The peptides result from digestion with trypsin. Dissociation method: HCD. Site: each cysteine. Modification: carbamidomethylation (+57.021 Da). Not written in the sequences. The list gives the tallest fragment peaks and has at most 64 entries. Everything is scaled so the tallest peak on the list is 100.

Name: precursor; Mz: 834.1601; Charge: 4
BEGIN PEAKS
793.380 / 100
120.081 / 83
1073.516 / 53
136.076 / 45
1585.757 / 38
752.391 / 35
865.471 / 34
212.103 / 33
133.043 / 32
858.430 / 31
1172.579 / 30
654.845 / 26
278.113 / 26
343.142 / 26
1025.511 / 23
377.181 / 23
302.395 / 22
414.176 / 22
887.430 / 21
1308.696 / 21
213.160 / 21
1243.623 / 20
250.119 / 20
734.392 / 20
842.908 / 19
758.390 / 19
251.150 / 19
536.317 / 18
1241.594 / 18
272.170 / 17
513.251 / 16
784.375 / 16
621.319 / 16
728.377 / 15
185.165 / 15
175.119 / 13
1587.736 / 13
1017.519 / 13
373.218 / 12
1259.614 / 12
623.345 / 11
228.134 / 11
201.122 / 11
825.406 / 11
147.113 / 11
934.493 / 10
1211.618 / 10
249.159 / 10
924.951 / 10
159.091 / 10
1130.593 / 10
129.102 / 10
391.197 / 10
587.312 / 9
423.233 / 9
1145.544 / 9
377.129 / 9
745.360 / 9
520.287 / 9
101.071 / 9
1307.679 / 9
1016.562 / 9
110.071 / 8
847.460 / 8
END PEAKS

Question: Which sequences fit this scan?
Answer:
1) LHTALSELCFSINYVPNMAVWEHTFTPR: 99%

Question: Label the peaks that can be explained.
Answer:
110.071	Imm-H
120.081	Imm-F
133.043	Imm-C(cam)
136.076	Imm-Y
159.091	Imm-W
175.119	y1
201.122	int(LS)
212.103	int(PN)
228.134	int(IN)
250.119	int(NY-CO)
251.150	b2
272.170	y2
278.113	int(NY)
343.142	int(PNM)
373.218	y3
377.181	int(NYV)
391.197	int(INY)
414.176	int(PNMA)
423.233	b4
513.251	b9²⁺
520.287	y4
536.317	b5
623.345	b6
734.392	b7-H2O
752.391	b7
758.390	y6
784.375	y13-H2O²⁺
793.380	y13²⁺
825.406	b14²⁺
842.908	y14²⁺
847.460	b8-H2O
865.471	b8
887.430	y7
1025.511	b9
1073.516	y8
1172.579	b10
1241.594	b11-H2O
1243.623	y10
1259.614	b11
1585.757	y13

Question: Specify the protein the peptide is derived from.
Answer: Nck-associated protein 1 (Nckap1, P28660, Mus musculus), residues 678 to 705; it is shared, with other genes numbering 1.